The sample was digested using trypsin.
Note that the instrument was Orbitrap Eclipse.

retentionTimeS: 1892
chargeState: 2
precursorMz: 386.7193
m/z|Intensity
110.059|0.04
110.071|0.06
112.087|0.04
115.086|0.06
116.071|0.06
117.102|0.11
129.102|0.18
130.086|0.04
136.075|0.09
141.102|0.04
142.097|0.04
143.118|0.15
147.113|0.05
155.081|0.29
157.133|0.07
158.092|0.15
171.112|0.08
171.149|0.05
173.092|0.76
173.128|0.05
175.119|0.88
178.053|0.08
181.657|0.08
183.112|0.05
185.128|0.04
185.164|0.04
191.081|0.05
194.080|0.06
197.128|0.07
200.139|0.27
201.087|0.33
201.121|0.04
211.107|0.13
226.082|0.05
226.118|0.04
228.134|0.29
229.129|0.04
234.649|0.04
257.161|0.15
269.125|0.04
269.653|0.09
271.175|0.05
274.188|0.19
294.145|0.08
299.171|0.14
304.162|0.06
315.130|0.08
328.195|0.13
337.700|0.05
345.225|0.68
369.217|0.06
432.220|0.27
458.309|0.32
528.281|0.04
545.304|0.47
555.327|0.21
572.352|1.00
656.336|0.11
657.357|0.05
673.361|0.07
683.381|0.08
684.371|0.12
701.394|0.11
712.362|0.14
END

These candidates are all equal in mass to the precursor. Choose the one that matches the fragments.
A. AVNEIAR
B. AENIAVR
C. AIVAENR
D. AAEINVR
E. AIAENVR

B = AENIAVR.

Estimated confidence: 99%
Peaks accounted for: {"imm(R-NH3)": 112.087, "int. AV-CO": 143.118, "int. IA-CO": 157.133, "y1-NH3": 158.092, "int. AV": 171.112, "a2": 173.092, "y1": 175.119, "int. IA": 185.128, "int. NI-CO": 200.139, "b2": 201.087, "int. NI": 228.134, "y2-NH3": 257.161, "y2": 274.188, "int. NIA": 299.171, "b3": 315.130, "y3-NH3": 328.195, "y3": 345.225, "y4": 458.309, "y5-NH3": 555.327, "y5": 572.352, "y6-H2O": 683.381, "y6-NH3": 684.371, "y6": 701.394}